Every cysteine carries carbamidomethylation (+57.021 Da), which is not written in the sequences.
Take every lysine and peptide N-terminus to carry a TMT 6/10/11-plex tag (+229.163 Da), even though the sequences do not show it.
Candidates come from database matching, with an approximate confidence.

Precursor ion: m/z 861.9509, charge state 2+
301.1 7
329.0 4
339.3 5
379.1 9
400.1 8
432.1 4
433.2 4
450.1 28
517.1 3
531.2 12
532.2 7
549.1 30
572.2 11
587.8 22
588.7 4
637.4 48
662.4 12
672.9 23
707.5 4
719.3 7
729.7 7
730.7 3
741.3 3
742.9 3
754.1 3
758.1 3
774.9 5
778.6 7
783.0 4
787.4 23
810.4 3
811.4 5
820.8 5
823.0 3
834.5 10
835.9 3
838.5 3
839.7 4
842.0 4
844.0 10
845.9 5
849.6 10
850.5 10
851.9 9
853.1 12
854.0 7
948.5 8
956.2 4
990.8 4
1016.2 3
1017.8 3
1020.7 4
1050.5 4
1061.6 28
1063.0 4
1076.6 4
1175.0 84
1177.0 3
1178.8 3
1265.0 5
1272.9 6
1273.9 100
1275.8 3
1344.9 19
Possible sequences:
1. AGTIFDNIIVANDM 0.99
Mods: only the fixed ones
Formula: C73[13C]4H124N17[15N]O24S
Monoisotopic mass: 1721.8861 Da
Explained intensity: 54%
Bonds covered: 9 of 13
Neutral mass: 1721.887 Da
Specificity: one end was not made by the enzyme
Fragment matches:
b10	1273.9
b9	1175.0
y5	549.1
y4	450.1
b8	1061.6
b11	1344.9
p-H2O²⁺	853.1
y5-H2O	531.2
y6	662.4
b4	572.2
b6	834.5
y3	379.1
b7	948.5
b5	719.3
b1	301.1
y4-H2O	432.1

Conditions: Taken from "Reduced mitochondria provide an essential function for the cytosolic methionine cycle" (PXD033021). Derived from Paratrimastix pyriformis. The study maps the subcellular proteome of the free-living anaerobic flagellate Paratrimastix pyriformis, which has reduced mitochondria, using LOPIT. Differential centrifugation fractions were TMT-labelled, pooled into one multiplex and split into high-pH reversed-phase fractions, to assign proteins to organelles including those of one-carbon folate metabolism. Experimental condition: material: cells; tmt channels: differential centrifugation subcellular fractions (LOPIT). Protease used: trypsin. MS2 spectra: CID, acquired on Orbitrap Fusion. Fragments were measured at unit resolution, so match them within 0.5 m/z.